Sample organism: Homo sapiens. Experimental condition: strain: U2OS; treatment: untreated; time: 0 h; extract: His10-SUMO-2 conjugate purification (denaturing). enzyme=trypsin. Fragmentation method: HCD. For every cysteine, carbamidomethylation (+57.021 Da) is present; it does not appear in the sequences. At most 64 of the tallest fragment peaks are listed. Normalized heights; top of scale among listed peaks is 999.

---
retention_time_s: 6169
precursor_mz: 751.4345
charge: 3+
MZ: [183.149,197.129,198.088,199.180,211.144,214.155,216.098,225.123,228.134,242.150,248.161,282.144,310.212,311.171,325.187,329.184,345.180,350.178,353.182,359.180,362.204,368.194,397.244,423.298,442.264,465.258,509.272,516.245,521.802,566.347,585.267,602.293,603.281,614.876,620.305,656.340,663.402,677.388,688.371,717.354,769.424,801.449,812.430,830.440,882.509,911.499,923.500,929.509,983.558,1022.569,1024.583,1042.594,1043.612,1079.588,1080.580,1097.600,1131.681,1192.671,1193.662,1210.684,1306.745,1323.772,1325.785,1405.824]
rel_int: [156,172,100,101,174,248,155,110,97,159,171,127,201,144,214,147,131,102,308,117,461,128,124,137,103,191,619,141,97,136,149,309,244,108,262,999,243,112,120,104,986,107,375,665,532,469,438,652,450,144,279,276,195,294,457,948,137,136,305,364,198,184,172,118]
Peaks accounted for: internal PI-CO at 183.149, internal NT-H2O at 198.088, internal PI at 211.144, a2 at 214.155, internal NT at 216.098, b2-NH3 at 225.123, internal LN at 228.134, b2 at 242.150, y2 at 248.161, b3-NH3 at 282.144, internal PIV at 310.212, internal LNT-H2O at 311.171, internal LNT at 329.184, y3-NH3 at 345.180, b4-NH3 at 353.182, y3 at 362.204, internal SPIV at 397.244, internal PIVL at 423.298, internal LLNT at 442.264, y4 at 509.272, b5-NH3 at 516.245, b6-H2O at 602.293, b6-NH3 at 603.281, b6 at 620.305, y5 at 656.340, b7 at 717.354, y6 at 769.424, b8-H2O at 812.430, b8 at 830.440, y7 at 882.509, b9-H2O at 911.499, b9 at 929.509, y8 at 983.558, b10-H2O at 1024.583, b10 at 1042.594, y9-H2O at 1079.588, y9-NH3 at 1080.580, y9 at 1097.600, y10-H2O at 1192.671, y10-NH3 at 1193.662, y10 at 1210.684, y11-NH3 at 1306.745, y11 at 1323.772
Top hit: QLGAYSPIVLLNTLLFFNTK
Chance of being right: 90%
Modifications: none; Chemical formula: C108H170N24O28; Explained intensity: 80%; Bond coverage: 14 of 19; Protein: Zinc finger MYM-type protein 4 (ZMYM4, Q5VZL5); Protein positions: 1370-1389; Protein's organism: Homo sapiens; Precursor neutral mass: 2251.282 Da; Residues the ladder does not order: Q1-L2, G3-S6, T19-K20